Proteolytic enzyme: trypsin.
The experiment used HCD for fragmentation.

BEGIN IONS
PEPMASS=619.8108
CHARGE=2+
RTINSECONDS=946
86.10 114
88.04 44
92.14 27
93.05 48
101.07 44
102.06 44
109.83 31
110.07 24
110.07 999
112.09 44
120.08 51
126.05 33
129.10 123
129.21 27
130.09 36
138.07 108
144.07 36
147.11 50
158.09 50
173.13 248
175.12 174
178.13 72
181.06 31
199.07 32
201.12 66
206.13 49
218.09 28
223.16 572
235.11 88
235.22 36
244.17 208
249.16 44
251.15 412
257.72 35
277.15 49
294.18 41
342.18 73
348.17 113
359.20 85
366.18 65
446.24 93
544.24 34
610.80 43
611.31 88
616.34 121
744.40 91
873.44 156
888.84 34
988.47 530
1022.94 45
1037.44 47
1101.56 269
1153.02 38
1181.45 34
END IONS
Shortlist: {"HLDEQGLSPSR": "99%"}
Calculated monoisotopic mass: 1237.6051 Da
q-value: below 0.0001
Peak annotations:
86.10	imm L/I
88.04	imm D
101.07	imm Q
102.06	imm E
110.07	imm H
112.09	imm R-NH3
158.09	y1-NH3
173.13	int. LS-CO
175.12	y1
201.12	int. LS
223.16	a2
251.15	b2
342.18	y3-NH3
348.17	b3-H2O
359.20	y3
366.18	b3
446.24	y4
610.80	precursor-H2O 2+
611.31	precursor-NH3 2+
616.34	y6
744.40	y7
873.44	y8
988.47	y9
1101.56	y10